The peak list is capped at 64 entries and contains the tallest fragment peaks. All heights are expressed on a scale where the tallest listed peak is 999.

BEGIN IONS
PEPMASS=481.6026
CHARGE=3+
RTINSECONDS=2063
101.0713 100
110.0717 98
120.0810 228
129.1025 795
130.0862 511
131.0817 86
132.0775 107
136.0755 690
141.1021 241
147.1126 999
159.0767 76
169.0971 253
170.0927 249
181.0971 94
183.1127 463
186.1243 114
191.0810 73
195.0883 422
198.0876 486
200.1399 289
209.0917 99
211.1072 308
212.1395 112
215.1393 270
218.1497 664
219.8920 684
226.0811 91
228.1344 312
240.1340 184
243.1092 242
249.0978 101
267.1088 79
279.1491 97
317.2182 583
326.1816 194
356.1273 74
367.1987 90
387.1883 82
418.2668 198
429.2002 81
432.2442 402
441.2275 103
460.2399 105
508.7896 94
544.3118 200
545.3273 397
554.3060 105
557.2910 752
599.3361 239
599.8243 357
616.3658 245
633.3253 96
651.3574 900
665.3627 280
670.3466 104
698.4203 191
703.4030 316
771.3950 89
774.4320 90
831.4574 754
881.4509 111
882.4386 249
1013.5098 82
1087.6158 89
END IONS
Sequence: LNQAK(+57.02)GASALDVAK, fairly high
Formula: C61H107N19O21
Calculated monoisotopic mass: 1441.7889 Da
Intensity explained: 57%
Bonds covered: 13 of 13
Protein: Phosphate carrier protein, mitochondrial (Mpcp1, Q7JUS9)
Protein's organism: Drosophila melanogaster
Observed mass: 1441.786 Da
Fragment annotation:
101.0713 → imm Q
129.1025 → y(1)-18
130.0862 → y(1)-17
131.0817 → AS-28 internal
147.1126 → y(1)
159.0767 → AS internal
200.1399 → a(2)
211.1072 → b(2)-17
218.1497 → y(2)
228.1344 → b(2)
243.1092 → NQ internal
317.2182 → y(3)
326.1816 → b(6)-18^2+
387.1883 → SALD internal
432.2442 → y(4)
441.2275 → b(9)-17^2+
508.7896 → y(10)^2+
544.3118 → y(11)^2+
545.3273 → y(5)
599.3361 → y(6)-17
599.8243 → y(12)-17^2+
616.3658 → y(6)
651.3574 → b(6)-18
665.3627 → y(13)^2+
703.4030 → y(7)
774.4320 → y(8)
831.4574 → y(9)
881.4509 → b(9)-17
1087.6158 → y(11)

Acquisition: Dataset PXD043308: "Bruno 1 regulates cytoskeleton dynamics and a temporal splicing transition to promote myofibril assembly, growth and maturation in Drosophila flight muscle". Species: Drosophila melanogaster. Sample conditions: material: flight muscle. The proteins were cleaved with trypsin. The mass spectrometer used was Q Exactive HF, with HCD as the fragmentation method.